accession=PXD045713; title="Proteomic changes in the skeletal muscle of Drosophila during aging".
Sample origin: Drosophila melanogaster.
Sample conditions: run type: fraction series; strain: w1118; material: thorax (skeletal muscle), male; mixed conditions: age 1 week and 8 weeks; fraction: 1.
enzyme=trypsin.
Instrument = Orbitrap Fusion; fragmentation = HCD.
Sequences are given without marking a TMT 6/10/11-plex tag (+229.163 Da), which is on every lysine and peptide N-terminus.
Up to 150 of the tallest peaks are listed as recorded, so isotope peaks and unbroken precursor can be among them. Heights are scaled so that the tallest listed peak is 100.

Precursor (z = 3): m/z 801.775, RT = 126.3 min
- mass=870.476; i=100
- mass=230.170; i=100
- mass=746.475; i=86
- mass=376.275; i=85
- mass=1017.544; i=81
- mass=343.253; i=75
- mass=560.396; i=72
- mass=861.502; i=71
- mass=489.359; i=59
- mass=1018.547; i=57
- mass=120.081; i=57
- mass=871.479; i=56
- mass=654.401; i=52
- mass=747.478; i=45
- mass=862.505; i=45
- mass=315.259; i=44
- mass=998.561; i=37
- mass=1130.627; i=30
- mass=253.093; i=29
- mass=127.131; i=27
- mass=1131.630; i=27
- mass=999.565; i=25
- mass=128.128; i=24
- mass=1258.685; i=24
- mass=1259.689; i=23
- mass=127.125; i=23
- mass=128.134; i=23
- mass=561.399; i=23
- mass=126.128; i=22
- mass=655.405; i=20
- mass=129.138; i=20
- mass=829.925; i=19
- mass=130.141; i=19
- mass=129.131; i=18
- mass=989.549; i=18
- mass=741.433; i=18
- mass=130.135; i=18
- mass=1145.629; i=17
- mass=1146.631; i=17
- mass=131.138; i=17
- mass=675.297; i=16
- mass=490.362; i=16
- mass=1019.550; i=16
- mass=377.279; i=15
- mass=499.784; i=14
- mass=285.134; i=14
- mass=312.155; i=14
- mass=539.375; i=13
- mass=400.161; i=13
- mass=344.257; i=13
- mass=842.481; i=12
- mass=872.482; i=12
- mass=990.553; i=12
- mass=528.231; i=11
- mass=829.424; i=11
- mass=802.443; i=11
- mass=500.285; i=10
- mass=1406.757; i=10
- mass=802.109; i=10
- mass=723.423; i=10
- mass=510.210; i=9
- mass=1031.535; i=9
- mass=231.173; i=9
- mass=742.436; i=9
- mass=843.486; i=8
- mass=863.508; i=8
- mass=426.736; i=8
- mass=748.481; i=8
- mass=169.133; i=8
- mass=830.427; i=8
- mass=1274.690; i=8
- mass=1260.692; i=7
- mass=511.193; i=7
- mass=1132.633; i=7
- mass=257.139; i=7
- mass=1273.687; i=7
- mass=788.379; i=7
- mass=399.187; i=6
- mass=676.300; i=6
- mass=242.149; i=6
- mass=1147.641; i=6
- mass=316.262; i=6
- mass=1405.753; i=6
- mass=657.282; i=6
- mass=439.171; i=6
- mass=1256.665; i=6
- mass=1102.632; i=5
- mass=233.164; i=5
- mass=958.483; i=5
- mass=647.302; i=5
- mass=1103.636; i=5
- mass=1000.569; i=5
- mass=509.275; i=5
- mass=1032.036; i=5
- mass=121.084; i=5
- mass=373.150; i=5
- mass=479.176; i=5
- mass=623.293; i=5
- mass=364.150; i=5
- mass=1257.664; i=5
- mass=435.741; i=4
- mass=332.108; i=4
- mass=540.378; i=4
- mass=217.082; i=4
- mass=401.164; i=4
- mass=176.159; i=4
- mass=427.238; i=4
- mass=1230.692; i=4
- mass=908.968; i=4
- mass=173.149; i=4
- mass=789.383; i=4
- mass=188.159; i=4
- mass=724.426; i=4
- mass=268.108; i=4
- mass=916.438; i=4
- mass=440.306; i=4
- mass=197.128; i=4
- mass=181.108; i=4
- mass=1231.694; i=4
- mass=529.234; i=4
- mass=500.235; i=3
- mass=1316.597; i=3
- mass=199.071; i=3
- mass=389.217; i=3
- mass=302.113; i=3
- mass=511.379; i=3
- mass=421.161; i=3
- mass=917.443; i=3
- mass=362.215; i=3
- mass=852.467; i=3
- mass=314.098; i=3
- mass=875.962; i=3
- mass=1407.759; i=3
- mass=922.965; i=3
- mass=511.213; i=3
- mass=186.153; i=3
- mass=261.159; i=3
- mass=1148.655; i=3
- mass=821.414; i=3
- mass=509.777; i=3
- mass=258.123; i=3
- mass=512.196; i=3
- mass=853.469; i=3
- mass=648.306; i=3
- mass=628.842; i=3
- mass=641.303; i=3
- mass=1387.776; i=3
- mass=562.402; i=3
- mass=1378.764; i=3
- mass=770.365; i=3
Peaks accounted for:
376.28,y(1) +K
489.36,y(2) +I
560.40,y(3) +A
746.48,y(4) +W
861.50,y(5) +D
998.56,y(6) +H
499.78,y(6)(2+)
1145.63,y(7) +F
1273.69,y(8) +Q
343.25,b(1) +L
440.31,b(2) +P
539.38,b(3) +V
654.40,b(4) +D
741.43,b(5) +S
870.48,b(6) +E
1017.54,b(7) +F
1130.63,b(8) +I
1258.69,b(9) +Q
1405.75,b(10) +F
829.42,b(12)(2+) +HD
1256.67,y(8)-NH3
723.42,b(5)-H2O
852.47,b(6)-H2O
315.26,a(1)
511.38,a(3)
842.48,a(6)
989.55,a(7)
1102.63,a(8)
1230.69,a(9)
169.13,internal PV-CO
197.13,internal PV
199.07,internal SE-H2O
217.08,internal SE
233.16,internal FI-CO
242.15,internal IQ
253.09,internal HD
257.14,internal FH-CO
258.12,internal WA
261.16,internal FI
285.13,internal FH
302.11,internal DW
312.16,internal PVD
314.10,internal DSE-H2O
332.11,internal DSE
364.15,internal SEF
373.15,internal DWA
389.22,internal FIQ
399.19,internal PVDS
400.16,internal FHD
439.17,internal HDW
479.18,internal DSEF
510.21,internal HDWA
528.23,internal PVDSE
675.30,internal PVDSEF
120.08,imm F
230.17,intact tag
126.13,reporter ion
127.13,reporter ion
127.13,reporter ion
128.13,reporter ion
128.13,reporter ion
129.13,reporter ion
129.14,reporter ion
130.14,reporter ion
130.14,reporter ion
131.14,reporter ion
121.08,imm F isotope
231.17,intact tag isotope
316.26,a(1) isotope
344.26,b(1) isotope
377.28,y(1) isotope
401.16,internal FHD isotope
490.36,y(2) isotope
500.29,y(6)(2+) isotope
511.21,internal HDWA isotope
529.23,internal PVDSE isotope
540.38,b(3) isotope
561.40,y(3) isotope
562.40,y(3) 2nd isotope
655.41,b(4) isotope
676.30,internal PVDSEF isotope
724.43,b(5)-H2O isotope
742.44,b(5) isotope
747.48,y(4) isotope
748.48,y(4) 2nd isotope
829.93,b(12)(2+) isotope
830.43,b(12)(2+) 2nd isotope
843.49,a(6) isotope
853.47,b(6)-H2O isotope
862.51,y(5) isotope
863.51,y(5) 2nd isotope
871.48,b(6) isotope
872.48,b(6) 2nd isotope
990.55,a(7) isotope
999.57,y(6) isotope
1000.57,y(6) 2nd isotope
1018.55,b(7) isotope
1019.55,b(7) 2nd isotope
1103.64,a(8) isotope
1131.63,b(8) isotope
1132.63,b(8) 2nd isotope
1146.63,y(7) isotope
1147.64,y(7) 2nd isotope
1231.69,a(9) isotope
1257.66,y(8)-NH3 isotope
1259.69,b(9) isotope
1260.69,b(9) 2nd isotope
1274.69,y(8) isotope
1406.76,b(10) isotope
1407.76,b(10) 2nd isotope
Proposed peptide: LPVDSEFIQFHDWAIK
Match confidence: almost certain
PTMs: only the fixed ones
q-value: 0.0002
Protein: TIP41-like protein (Dmel\CG9578, Q9W5W6)
Protein's organism: Drosophila melanogaster
Observed mass: 2402.303 Da